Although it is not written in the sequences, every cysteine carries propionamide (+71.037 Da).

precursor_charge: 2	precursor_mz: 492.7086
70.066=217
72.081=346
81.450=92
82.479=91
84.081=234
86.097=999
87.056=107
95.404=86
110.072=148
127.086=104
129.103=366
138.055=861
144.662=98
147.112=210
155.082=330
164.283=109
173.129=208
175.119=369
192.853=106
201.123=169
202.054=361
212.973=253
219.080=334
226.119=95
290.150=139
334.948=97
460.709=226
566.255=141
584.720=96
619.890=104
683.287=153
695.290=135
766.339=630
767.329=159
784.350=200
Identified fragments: 175.119 -> y1 | 290.150 -> y2 | 566.255 -> y4 | 695.290 -> y5 | 766.339 -> y6 | 219.080 -> b2 | 155.082 -> b2-64 | 226.119 -> b3-64 | 460.709 -> parent-64^2+
Top candidate: AM[+15.9949]AEFEDR - 0.99
Molecular formula: C40H61N11O16S | Calculated mass: 983.4018 Da | Matched intensity: 29% | Bonds covered: 5 of 7 | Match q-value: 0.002 | Source protein: Myoferlin (MYOF, F1N3I4) | Observed mass: 983.403 Da | Residues whose order the peaks leave open: A1-M2, F5-E6

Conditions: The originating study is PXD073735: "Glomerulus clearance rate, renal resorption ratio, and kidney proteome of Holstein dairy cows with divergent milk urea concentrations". Sample source (organism): Bos taurus. Conditions of this sample: strain: German Holstein; material: kidney cortex and medulla; medium: total mixed ration, 15% crude protein. Proteins were subjected to digestion with trypsin. Data were collected on Q Exactive HF.